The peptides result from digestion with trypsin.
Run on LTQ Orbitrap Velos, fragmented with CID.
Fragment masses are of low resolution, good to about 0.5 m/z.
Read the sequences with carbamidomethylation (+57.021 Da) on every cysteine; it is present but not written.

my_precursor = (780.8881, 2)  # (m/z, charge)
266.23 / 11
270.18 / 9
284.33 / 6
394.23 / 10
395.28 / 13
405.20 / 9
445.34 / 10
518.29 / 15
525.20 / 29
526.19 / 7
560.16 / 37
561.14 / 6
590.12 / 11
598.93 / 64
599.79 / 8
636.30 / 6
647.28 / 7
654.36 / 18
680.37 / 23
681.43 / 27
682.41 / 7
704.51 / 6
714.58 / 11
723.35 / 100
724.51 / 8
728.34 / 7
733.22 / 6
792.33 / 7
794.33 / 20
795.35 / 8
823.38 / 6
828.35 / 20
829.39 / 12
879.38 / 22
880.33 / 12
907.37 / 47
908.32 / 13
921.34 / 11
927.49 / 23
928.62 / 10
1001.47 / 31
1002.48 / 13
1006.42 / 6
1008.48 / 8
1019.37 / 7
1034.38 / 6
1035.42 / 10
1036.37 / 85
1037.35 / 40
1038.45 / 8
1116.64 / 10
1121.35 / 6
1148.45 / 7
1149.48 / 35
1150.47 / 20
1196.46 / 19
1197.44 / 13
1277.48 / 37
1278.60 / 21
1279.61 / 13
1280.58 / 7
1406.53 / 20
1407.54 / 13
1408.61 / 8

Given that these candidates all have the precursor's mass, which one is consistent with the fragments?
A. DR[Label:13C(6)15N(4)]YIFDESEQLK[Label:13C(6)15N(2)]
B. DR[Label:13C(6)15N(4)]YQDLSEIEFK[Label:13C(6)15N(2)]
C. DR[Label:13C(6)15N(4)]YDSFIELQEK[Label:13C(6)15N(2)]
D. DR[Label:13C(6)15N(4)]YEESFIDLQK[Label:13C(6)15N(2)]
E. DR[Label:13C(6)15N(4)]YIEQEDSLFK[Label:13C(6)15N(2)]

C: DR[Label:13C(6)15N(4)]YDSFIELQEK[Label:13C(6)15N(2)]. Compare the matched b and y ions: 9 for A, 5 for B, 17 for C, 8 for D and 5 for E.

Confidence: high, 99%
Fragment matches: y(3)-H2O (394.23), b(3) or b(7)-H2O++ (445.34), y(4) (525.20), y(4) 13C (526.19), b(4) (560.16), b(4) 13C (561.14), y(5)-H2O (636.30), b(5) (647.28), y(5) (654.36), y(11)++ (723.35), b(6) (794.33), b(6) 13C (795.35), a(7) (879.38), b(7) (907.37), b(7) 13C (908.32), y(8) (1001.47), y(8) 13C (1002.48), b(8)-NH3 (1019.37), b(8) (1036.37), b(8) 13C (1037.35), y(9) (1116.64), b(9) (1149.48), b(9) 13C (1150.47), b(10) (1277.48), b(10) 13C (1278.60), y(10) (1279.61), y(10) 13C (1280.58), b(11) (1406.53), b(11) 13C (1407.54)